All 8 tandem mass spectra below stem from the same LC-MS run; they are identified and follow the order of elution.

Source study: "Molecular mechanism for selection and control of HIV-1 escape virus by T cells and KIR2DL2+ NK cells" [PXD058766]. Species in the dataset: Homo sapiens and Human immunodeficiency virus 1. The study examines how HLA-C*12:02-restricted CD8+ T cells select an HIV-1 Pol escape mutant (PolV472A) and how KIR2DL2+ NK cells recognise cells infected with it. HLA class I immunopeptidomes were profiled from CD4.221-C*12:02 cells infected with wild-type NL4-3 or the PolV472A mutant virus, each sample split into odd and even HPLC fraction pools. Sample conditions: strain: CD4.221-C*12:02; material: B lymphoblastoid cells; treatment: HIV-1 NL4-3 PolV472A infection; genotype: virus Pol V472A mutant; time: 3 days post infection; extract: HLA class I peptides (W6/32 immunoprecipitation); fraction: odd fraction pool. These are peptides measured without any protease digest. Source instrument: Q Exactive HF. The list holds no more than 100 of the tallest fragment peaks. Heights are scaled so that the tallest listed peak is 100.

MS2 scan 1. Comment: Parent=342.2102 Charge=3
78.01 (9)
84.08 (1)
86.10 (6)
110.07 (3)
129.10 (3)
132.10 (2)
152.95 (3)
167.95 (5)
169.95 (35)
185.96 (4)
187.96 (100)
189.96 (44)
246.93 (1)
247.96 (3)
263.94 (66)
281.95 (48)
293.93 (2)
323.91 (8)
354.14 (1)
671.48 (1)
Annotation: imm(L/I) at 86.10; imm(H) at 110.07; y1 at 132.10; b3 at 354.14; imm(K-NH3) at 84.08; y6 at 671.48
Sequence: HTDGKIKIL, probable, 90%
Modified residues: none | Mass error: +1.1 ppm | Bond coverage: 2 of 8 | Organism: Homo sapiens | Residues the ladder does not order: H1-D3, G4-I8

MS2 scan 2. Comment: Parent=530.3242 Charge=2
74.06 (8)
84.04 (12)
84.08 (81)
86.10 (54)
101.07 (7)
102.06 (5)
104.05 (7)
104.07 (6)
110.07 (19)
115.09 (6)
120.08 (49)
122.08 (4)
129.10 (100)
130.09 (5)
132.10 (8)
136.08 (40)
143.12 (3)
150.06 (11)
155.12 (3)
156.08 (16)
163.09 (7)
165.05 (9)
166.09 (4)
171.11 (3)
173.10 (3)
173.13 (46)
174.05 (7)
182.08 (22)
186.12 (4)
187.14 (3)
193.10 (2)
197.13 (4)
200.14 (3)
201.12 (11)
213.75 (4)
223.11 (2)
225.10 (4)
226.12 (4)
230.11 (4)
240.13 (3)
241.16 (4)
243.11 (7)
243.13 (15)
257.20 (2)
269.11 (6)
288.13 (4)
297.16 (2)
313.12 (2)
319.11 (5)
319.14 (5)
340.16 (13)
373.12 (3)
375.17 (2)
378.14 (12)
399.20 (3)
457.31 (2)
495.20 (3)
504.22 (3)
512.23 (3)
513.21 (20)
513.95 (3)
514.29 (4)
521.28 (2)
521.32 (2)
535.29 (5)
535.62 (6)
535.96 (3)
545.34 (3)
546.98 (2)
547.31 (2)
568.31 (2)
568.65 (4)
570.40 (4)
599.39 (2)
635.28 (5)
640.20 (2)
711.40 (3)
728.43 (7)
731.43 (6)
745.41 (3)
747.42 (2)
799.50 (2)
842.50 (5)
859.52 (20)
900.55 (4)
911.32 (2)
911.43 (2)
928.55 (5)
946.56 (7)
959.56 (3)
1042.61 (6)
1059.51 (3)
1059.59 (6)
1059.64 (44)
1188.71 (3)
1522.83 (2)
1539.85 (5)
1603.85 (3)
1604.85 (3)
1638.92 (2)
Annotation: imm(K-NH3) at 84.08; imm(L/I) at 86.10; a2 at 173.13; parent at 1059.64; y7 at 859.52; y2-H2O at 243.13; imm(E-H2O) at 84.04; b2 at 201.12; imm(T) at 74.06; y1 at 132.10; imm(Q) at 101.07; y6 at 731.43; b8 at 928.55; imm(E) at 102.06; y7-NH3 at 842.50; a8 at 900.55; b5 at 570.40; b7 at 799.50; parent-H2O^2 at 521.32; b4 at 457.31
Sequence: SIKKITQEL, confident, 99%
Modified residues: none | Mass error: +0.3 ppm | Bond coverage: 6 of 8 | Organism: Homo sapiens | Residues the ladder does not order: S1-I2, T6-Q7

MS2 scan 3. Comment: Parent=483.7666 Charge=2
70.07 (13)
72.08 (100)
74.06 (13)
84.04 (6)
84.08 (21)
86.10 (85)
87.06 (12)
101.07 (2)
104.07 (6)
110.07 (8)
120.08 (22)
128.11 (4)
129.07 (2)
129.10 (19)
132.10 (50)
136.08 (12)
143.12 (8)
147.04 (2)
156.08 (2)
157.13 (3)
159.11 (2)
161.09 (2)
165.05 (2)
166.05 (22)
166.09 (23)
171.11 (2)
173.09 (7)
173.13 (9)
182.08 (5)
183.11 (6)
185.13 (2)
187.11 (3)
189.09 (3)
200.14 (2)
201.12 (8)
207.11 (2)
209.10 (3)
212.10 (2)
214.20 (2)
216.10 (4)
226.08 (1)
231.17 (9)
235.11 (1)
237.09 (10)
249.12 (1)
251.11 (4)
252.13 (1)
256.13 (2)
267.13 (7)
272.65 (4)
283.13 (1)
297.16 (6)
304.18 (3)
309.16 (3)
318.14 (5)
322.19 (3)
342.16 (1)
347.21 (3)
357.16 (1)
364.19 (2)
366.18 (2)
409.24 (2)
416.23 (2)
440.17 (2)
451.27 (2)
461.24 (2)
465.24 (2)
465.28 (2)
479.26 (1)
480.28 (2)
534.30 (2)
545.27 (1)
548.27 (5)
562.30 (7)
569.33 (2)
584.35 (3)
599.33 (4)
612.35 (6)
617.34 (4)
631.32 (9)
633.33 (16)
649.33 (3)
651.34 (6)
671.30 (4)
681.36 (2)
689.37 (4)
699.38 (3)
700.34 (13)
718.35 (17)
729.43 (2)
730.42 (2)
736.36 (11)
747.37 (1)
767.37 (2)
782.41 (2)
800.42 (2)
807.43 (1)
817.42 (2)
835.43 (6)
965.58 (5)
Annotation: imm(V) at 72.08; imm(L/I) at 86.10; y1 at 132.10; imm(F) at 120.08; imm(K-NH3) at 84.08; b7-H2O at 718.35; b7 at 736.36; y2 at 231.17; b6-H2O at 631.32; b5 at 562.30; b8 at 835.43; b2-NH3 at 183.11; imm(Q-NH3) at 84.04; int. SQ at 216.10; b5-H2O^2 at 272.65; int. SV at 187.11; b6 at 649.33; b3 at 347.21; b8-H2O at 817.42; imm(Q) at 101.07; a5 at 534.30; int. SV-CO at 159.11; int. FS-CO at 207.11; b2 at 200.14; b4-H2O at 416.23; b5-NH3 at 545.27; a8 at 807.43; int. FS at 235.11
Sequence: KAFSQSSVL, confident, 99%
Modified residues: none | Mass error: +0.5 ppm | Bond coverage: 6 of 8 | Organism: Homo sapiens | Residues the ladder does not order: K1-A2, S4-Q5

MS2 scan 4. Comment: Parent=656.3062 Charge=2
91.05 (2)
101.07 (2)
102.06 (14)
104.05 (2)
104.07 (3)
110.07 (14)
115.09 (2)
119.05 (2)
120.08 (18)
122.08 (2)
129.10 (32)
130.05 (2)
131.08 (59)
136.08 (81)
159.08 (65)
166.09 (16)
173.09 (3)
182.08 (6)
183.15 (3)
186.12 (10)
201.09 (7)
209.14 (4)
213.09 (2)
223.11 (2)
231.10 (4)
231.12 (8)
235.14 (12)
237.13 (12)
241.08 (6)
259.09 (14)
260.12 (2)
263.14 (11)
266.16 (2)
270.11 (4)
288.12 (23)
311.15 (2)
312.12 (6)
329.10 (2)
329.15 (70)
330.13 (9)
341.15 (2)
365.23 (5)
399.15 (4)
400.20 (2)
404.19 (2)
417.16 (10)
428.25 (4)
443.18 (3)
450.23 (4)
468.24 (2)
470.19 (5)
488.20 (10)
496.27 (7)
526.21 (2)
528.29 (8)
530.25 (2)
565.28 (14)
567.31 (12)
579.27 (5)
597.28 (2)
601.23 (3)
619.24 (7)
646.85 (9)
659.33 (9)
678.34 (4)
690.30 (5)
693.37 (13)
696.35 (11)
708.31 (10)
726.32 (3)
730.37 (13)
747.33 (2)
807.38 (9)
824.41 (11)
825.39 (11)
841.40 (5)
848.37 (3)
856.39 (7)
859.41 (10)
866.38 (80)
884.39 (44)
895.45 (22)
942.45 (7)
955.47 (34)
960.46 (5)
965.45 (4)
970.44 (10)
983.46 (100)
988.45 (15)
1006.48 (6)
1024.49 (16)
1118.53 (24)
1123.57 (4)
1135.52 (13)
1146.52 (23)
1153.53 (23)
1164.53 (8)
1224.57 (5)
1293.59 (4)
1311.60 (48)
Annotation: b9 at 983.46; imm(Y) at 136.08; b8-H2O at 866.38; y2 at 329.15; b2 at 159.08; a2 at 131.08; parent at 1311.60; b8 at 884.39; a9 at 955.47; a10 at 1118.53; b10 at 1146.52; b3 at 288.12; y9 at 1153.53; y7 at 895.45; imm(F) at 120.08; y1 at 166.09; y8 at 1024.49; imm(E) at 102.06; imm(H) at 110.07; int. EE at 259.09; y4 at 565.28; y9-H2O at 1135.52; y5 at 693.37; int. VY-CO at 235.14; int. HV at 237.13; int. VY at 263.14; y6 at 824.41; b4 at 417.16; b5 at 488.20; int. AEE at 330.13; y6-NH3 at 807.38; int. KHVY at 528.29; int. AE at 201.09; int. MKHV at 496.27; b6 at 619.24; int. EE-H2O at 241.08; y8-H2O at 1006.48; y10 at 1224.57; b5-H2O at 470.19; int. KHV at 365.23; b9-H2O at 965.45; b3-H2O at 270.11; int. HV-CO at 209.14; b4-H2O at 399.15; int. EE-CO at 231.10; int. AE-CO at 173.09; b6-H2O at 601.23; b7 at 747.33; a3 at 260.12; imm(M) at 104.05; int. HVY at 400.20; y6-NH3^2 at 404.19; int. KH at 266.16; int. AMKH at 468.24
Sequence: SAEEAMKHVYF, confident, 99%
Modified residues: none | Mass error: +1.0 ppm | Bond coverage: 10 of 10 | Organism: Homo sapiens | Residues the ladder does not order: none

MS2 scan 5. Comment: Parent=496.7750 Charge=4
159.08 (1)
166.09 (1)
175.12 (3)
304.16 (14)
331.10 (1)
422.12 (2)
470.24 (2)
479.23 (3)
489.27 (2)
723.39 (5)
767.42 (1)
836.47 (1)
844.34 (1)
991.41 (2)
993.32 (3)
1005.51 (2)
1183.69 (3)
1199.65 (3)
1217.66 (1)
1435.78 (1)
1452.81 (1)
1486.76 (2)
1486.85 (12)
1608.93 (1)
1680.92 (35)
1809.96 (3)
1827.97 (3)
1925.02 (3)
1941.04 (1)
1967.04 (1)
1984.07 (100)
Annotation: parent at 1984.07; b14 at 1680.92; y2 at 304.16; y12 at 1486.85; b10 at 1199.65; y1 at 175.12; b15 at 1809.96; y8 at 1005.51; y10 at 1217.66; b12 at 1452.81; b12-NH3 at 1435.78; b6 at 767.42
Sequence: [-17.0265]-QTRELRVLYGPRLDER, probable, 90%
Modified residues: cyclisation to pyroglutamate on the N-terminus | Mass error: +3.0 ppm | Bond coverage: 7 of 15 | Organism: Homo sapiens | Residues the ladder does not order: Q1-E4, L5-R6, V7-L8, Y9-G10, P11-R12, L13-D14

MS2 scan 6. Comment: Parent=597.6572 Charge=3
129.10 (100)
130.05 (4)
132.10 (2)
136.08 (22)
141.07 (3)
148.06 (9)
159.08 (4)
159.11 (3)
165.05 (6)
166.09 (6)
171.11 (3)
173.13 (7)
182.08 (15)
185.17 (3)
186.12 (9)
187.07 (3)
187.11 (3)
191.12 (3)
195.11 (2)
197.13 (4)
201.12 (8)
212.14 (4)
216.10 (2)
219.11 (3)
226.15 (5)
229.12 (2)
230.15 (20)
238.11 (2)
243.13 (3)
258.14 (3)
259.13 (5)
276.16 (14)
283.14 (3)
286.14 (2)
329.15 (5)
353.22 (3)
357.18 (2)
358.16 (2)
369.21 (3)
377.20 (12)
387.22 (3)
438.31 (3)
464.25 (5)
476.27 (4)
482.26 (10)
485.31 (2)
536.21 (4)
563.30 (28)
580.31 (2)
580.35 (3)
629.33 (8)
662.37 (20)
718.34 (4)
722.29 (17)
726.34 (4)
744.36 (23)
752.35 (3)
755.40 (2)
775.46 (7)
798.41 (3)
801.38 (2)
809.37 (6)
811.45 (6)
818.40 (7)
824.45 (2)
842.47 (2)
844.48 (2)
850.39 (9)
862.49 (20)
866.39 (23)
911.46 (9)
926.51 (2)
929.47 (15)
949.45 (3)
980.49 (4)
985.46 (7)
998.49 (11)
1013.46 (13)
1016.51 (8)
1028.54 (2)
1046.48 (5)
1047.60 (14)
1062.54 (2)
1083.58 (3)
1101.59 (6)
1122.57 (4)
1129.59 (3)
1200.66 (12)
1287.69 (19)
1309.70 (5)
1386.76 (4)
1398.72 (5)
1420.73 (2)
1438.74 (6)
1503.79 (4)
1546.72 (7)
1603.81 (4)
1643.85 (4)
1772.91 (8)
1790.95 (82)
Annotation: parent at 1790.95; y5 at 563.30; b6 at 744.36; y8 at 862.49; y6 at 662.37; b8 at 929.47; y2 at 276.16; y10 at 1047.60; y3 at 377.20; b9-H2O at 998.49; b4 at 482.26; b8-H2O at 911.46; y1 at 148.06; b9 at 1016.51; b5 at 629.33; y7 at 775.46; a10 at 1101.59; y13 at 1438.74; y12 at 1309.70; y2-NH3 at 259.13; b4-H2O at 464.25; y4 at 476.27; b6-H2O at 726.34; y1-H2O at 130.05; a2 at 197.13; int. SLVS at 387.22; b3 at 353.22; y2-H2O at 258.14; b10 at 1129.59; y13-H2O at 1420.73; b7 at 801.38; y8-H2O at 844.48
Sequence: [-17.0265]-QLKEFDGKSLVSVTKE, confident, 99%
Modified residues: cyclisation to pyroglutamate on the N-terminus | Mass error: +2.0 ppm | Bond coverage: 13 of 15 | Residues the ladder does not order: Q1-K3

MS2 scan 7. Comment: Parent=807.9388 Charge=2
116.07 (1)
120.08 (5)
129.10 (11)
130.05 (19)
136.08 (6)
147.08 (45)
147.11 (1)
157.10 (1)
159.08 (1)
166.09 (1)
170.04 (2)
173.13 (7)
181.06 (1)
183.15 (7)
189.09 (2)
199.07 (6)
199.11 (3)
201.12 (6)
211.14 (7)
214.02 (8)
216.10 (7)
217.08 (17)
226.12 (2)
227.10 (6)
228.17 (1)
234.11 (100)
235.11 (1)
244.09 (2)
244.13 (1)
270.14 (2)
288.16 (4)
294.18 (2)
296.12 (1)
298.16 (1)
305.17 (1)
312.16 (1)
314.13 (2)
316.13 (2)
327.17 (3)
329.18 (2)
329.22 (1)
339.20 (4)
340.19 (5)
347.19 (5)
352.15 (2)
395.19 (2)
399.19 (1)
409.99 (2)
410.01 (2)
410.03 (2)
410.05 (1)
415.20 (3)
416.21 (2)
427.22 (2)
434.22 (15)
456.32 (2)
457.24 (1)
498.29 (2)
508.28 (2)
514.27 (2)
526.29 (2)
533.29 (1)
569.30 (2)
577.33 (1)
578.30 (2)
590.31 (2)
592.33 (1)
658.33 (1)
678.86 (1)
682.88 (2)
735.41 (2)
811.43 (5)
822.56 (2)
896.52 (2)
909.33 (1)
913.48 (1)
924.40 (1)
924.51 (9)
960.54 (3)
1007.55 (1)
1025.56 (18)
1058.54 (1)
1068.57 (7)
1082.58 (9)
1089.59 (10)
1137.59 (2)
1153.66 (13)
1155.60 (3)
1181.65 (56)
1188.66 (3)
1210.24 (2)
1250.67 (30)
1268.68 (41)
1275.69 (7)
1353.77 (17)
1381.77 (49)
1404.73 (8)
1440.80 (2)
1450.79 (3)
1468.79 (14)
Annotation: y2 at 234.11; b11 at 1181.65; b13 at 1381.77; y1 at 147.08; b12 at 1268.68; b12-H2O at 1250.67; y1-NH3 at 130.05; b9 at 1025.56; a13 at 1353.77; y2-NH3 at 217.08; y4 at 434.22; b14 at 1468.79; a11 at 1153.66; int. GV-CO at 129.10; y10 at 1089.59; b10 at 1082.58; b8 at 924.51; y13 at 1404.73; int. SI-CO at 173.13; y12 at 1275.69; a2 at 183.15; y2-H2O at 216.10; b2 at 211.14; int. SI at 201.12; int. PE at 227.10; b7 at 811.43; b3 at 340.19; y3 at 347.19; int. SIS at 288.16; y11 at 1188.66; y9 at 960.54; int. PE-CO at 199.11; b14-H2O at 1450.79; a8 at 896.52; y6 at 590.31; y4-H2O at 416.21; a14 at 1440.80; y3-H2O at 329.18; int. PES at 314.13; int. GVS-H2O at 226.12; b5 at 526.29; b5-H2O at 508.28; a5 at 498.29; int. SIS-H2O at 270.14; b4 at 427.22; b9-H2O at 1007.55; y5 at 533.29; int. TG at 159.08; int. PES-H2O at 296.12; int. GVS at 244.13; int. GV at 157.10
Sequence: LPESVERLTGVSISQ, confident, 99%
Modified residues: none | Mass error: +0.4 ppm | Bond coverage: 13 of 14 | Organism: Homo sapiens | Residues the ladder does not order: L1-P2

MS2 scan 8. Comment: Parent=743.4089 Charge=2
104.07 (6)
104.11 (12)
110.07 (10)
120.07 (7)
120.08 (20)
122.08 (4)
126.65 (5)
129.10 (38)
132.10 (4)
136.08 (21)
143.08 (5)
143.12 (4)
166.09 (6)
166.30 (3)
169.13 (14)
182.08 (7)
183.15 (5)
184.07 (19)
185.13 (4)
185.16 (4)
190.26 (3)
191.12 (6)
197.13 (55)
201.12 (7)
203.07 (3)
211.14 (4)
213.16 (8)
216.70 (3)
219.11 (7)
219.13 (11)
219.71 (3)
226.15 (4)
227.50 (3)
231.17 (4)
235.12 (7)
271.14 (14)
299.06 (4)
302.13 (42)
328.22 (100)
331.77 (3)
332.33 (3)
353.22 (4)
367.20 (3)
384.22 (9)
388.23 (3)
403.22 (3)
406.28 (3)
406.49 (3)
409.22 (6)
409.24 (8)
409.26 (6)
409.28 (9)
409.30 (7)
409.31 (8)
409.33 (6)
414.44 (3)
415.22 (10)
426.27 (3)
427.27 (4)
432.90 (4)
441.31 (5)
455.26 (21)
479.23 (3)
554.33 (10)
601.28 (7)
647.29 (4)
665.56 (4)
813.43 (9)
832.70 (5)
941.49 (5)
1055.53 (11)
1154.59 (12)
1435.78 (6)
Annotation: b5 at 455.26; b3 at 271.14; b12 at 1154.59; y2 at 219.13; b11 at 1055.53; b6 at 554.33; b8 at 813.43; b4 at 384.22; y2-H2O at 201.12; y1 at 120.07; b10 at 941.49; b2 at 143.08; a5 at 427.27; b4-NH3 at 367.20
Sequence: AAQLAVMQGANVLVT, confident, 99%
Modified residues: none | Mass error: +0.8 ppm | Bond coverage: 11 of 14 | Organism: Homo sapiens | Residues the ladder does not order: M7-Q8, G9-A10